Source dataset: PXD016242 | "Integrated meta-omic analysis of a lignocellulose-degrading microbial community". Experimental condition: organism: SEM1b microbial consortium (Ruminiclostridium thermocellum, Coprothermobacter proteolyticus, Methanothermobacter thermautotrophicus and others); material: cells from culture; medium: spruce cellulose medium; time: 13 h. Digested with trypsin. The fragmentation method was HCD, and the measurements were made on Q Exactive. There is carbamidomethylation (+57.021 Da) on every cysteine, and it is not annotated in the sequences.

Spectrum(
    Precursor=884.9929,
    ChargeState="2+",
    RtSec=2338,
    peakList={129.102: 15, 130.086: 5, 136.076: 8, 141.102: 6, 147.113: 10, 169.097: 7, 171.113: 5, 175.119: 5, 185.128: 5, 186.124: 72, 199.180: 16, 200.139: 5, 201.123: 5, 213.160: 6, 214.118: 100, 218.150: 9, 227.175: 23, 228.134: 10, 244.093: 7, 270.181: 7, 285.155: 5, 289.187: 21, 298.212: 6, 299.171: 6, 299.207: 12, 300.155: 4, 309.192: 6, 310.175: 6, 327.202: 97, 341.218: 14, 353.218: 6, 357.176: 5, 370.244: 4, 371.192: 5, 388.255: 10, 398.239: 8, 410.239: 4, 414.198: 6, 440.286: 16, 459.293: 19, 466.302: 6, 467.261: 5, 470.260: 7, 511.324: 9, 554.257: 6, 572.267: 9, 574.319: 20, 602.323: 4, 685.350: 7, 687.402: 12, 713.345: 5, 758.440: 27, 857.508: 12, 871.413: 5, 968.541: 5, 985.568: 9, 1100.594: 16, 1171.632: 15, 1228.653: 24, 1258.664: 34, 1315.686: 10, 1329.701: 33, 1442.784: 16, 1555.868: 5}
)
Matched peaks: 129.102 is y1-H2O, 130.086 is y1-NH3, 147.113 is y1, 171.113 is internal VA, 185.128 is internal LA, 186.124 is a2, 199.180 is internal LL-CO, 200.139 is y2-H2O, 201.123 is y2-NH3, 213.160 is internal VL, 214.118 is b2, 218.150 is y2, 227.175 is internal LL, 228.134 is internal QV, 244.093 is internal DQ, 289.187 is y3, 298.212 is internal LLA, 299.171 is internal QVA, 299.207 is a3, 300.155 is internal AID, 309.192 is b3-H2O, 310.175 is b3-NH3, 327.202 is b3, 357.176 is internal DAVA, 370.244 is y4-H2O, 371.192 is internal AIDA, 388.255 is y4, 414.198 is internal ADQV, 440.286 is b4, 459.293 is y5, 511.324 is b5, 574.319 is y6, 687.402 is y7, 758.440 is y8, 857.508 is y9, 968.541 is y10-NH3, 985.568 is y10, 1100.594 is y11, 1171.632 is y12, 1258.664 is y13, 1329.701 is y14, 1442.784 is y15, 1555.868 is y16
Ranking:
#1 NVLLASADQVAIDAVAAK (prob. 99%)
Modified residues: none
Elemental formula: C77H133N21O26
Calculated mass: 1767.9731 Da
Mass error: -1.0 ppm
Matched intensity: 82%
Cleavages seen: 16 of 17
Protein match: Iron-sulfur cluster-binding protein (Cthe_1269, A3DEX2)
Species: Acetivibrio thermocellus
Neutral mass: 1767.971 Da
Stretches of unproven order: N1-V2